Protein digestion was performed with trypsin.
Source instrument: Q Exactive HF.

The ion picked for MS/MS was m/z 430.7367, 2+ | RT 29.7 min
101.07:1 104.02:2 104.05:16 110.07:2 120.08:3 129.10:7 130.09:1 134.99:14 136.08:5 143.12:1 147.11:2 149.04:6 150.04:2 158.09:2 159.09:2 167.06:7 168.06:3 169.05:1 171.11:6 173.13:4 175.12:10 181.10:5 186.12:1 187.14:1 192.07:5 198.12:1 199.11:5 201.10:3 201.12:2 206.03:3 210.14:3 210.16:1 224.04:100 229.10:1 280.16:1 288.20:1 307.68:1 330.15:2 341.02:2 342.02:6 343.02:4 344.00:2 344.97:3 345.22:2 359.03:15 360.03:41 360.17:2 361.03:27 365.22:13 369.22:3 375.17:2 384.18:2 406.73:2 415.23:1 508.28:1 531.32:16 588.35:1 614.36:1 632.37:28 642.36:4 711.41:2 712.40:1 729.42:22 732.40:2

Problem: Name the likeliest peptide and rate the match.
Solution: MPTVSGLR (99%)

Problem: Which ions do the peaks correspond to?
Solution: 104.05 immonium M; 158.09 y1-NH3; 175.12 y1; 201.10 a2; 229.10 b2; 288.20 y2; 307.68 y6-H2O²⁺; 330.15 b3; 345.22 y3; 365.22 y7²⁺; 415.23 y4-NH3; 531.32 y5; 614.36 y6-H2O; 632.37 y6; 711.41 y7-H2O; 712.40 y7-NH3; 729.42 y7

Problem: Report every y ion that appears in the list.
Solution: y1, y2, y3, y5, y6 and y7.